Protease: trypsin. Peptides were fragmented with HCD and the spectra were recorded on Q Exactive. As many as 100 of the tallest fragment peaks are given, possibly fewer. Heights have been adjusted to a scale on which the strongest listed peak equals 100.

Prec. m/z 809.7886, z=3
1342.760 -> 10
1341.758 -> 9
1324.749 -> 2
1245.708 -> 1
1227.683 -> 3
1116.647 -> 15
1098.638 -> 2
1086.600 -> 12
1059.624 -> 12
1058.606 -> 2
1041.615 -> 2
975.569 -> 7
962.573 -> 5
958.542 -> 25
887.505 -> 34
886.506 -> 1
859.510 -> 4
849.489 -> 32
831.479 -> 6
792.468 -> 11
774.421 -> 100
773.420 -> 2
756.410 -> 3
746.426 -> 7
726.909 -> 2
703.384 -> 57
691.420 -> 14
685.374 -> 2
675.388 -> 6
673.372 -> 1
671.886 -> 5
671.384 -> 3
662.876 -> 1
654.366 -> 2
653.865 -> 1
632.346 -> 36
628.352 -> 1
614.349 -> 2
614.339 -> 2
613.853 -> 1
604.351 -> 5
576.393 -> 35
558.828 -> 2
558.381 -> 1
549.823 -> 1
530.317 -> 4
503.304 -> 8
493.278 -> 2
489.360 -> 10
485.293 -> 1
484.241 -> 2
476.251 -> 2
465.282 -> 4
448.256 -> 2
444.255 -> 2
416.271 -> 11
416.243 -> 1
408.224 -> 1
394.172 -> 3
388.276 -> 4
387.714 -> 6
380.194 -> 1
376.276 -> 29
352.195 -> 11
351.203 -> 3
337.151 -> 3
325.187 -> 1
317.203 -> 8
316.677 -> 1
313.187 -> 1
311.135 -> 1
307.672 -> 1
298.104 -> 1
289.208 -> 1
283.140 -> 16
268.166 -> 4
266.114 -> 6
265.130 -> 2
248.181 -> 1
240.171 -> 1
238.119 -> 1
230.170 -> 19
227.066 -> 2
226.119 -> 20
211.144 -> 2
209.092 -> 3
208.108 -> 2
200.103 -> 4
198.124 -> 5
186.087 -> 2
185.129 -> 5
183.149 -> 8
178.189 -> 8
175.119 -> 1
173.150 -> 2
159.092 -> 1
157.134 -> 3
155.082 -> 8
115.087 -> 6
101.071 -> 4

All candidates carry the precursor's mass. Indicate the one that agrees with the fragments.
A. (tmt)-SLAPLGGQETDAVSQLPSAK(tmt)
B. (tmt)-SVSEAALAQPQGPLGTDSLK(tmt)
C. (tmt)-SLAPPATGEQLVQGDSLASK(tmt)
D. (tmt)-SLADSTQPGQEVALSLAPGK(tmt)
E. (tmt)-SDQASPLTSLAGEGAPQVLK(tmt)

B, peptide (tmt)-SVSEAALAQPQGPLGTDSLK(tmt).

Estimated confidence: confident, 99%
Interpreted peaks: [(101.07, "Q immonium"), (155.08, "internal-GP"), (157.13, "internal-AL-CO"), (183.15, "internal-PL-CO"), (185.13, "internal-AL"), (186.09, "internal-QG"), (198.12, "internal-QP-CO"), (200.10, "internal-AQ"), (211.14, "internal-PL"), (226.12, "internal-QP"), (230.17, "tag ion"), (268.17, "internal-GPL"), (283.14, "internal-PQG"), (289.21, "a1"), (313.19, "internal-LAQ"), (317.20, "b1"), (325.19, "internal-GPLG"), (376.28, "y1"), (380.19, "internal-PQGP"), (388.28, "a2"), (416.24, "y6-H2O^2"), (416.27, "b2"), (484.24, "internal-PLGTD"), (485.29, "b3-H2O"), (489.36, "y2"), (493.28, "internal-PQGPL"), (503.30, "b3"), (530.32, "y8^2"), (549.82, "y9-H2O^2"), (558.38, "y3-H2O"), (558.83, "y9^2"), (576.39, "y3"), (604.35, "a4"), (613.85, "y10-H2O^2"), (614.34, "b4-H2O"), (632.35, "b4"), (662.88, "y11-NH3^2"), (671.38, "y11^2"), (671.89, "y11^2 13C"), (675.39, "a5"), (685.37, "b5-H2O"), (691.42, "y4"), (703.38, "b5"), (746.43, "a6"), (756.41, "b6-H2O"), (774.42, "b6"), (792.47, "y5"), (831.48, "y6-H2O"), (849.49, "y6"), (859.51, "a7"), (887.51, "b7"), (958.54, "b8"), (962.57, "y7"), (1041.62, "y8-H2O"), (1058.61, "a9"), (1059.62, "y8"), (1086.60, "b9"), (1098.64, "y9-H2O"), (1116.65, "y9"), (1227.68, "y10-NH3"), (1341.76, "y11"), (1342.76, "y11 13C")]